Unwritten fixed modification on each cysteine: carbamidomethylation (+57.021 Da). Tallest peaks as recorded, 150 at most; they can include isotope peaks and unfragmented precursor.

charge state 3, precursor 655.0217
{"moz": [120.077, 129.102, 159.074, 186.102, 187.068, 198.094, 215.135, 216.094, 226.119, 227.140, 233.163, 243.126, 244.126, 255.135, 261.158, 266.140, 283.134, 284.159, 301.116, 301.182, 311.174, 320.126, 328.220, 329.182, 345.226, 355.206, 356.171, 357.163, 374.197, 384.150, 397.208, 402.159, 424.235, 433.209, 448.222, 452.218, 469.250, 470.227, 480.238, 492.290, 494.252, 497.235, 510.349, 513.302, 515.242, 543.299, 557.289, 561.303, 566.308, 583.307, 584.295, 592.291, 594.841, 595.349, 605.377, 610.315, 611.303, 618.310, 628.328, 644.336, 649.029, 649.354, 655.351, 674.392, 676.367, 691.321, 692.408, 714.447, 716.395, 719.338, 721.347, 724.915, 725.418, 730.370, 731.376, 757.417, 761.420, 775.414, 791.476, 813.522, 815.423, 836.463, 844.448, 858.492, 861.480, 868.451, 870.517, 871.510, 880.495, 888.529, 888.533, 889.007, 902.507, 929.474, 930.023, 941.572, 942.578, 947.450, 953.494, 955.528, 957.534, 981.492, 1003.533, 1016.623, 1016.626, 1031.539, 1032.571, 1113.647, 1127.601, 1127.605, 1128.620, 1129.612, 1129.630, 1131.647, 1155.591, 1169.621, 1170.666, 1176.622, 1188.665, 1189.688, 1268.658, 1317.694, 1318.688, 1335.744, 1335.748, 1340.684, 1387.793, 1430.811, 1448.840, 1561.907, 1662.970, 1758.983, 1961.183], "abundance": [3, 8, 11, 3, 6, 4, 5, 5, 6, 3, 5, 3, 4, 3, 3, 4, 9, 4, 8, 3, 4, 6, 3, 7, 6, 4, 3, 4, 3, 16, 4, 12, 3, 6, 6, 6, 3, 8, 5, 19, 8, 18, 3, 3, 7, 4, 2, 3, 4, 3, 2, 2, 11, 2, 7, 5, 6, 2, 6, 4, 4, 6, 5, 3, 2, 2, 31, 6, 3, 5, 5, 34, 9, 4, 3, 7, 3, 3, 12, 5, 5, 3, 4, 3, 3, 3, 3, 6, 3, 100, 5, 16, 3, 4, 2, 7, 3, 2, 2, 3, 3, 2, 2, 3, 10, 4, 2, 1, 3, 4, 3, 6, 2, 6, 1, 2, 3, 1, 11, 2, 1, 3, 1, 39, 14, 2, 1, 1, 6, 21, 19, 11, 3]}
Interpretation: DANTLLFGDKPVSIFAVR
Conf.: 0.99
Modified residues: none
Molecular formula: C90H143N23O26
Theoretical neutral mass: 1962.0575 Da
Error: -7.2 ppm
Intensity explained: 64%
Bond coverage: 14 of 17
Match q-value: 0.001
Neutral mass: 1962.043 Da
Fragment annotation:
888.53	y8+
1335.74	y12+
724.92	y13++
692.41	y6+
1561.91	y14+
492.29	y4+
1662.97	y15+
497.24	b5-H2O+
384.15	b4-H2O+
889.01	y16++
402.16	b4+
791.48	y7+
1758.98	y16-H2O+
1188.67	y11+
159.07	a2+
594.84	y11++
1016.63	y9+
725.42	y13++ iso1
301.12	b3+
605.38	y5+
329.18	int(NTL)
515.24	b5+
871.51	y8-NH3+
433.21	int(LFGD)
187.07	b2+
1448.84	y13+
628.33	b6+
345.23	y3+
320.13	int(FGD)
649.35	precursor-NH3+++
448.22	int(FGDK)
611.30	b6-NH3+
1131.65	y10+
233.16	int(LF-CO)
610.32	b6-H2O+
649.03	precursor-H2O+++
284.16	int(PVS)
1170.67	y11-H2O+
328.22	int(TLL)
870.52	y8-H2O+
880.50	y16-NH3++
775.41	b7+
716.40	y13-NH3++
674.39	y6-H2O+
261.16	int(LF)
1340.68	b13-H2O+
947.45	b9+
1430.81	y13-H2O+
1113.65	y10-H2O+

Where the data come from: The sample: material: purified virions; extract: phosphopeptide enrichment (IMAC). Protein digestion was performed with trypsin. These spectra were measured on TripleTOF 5600.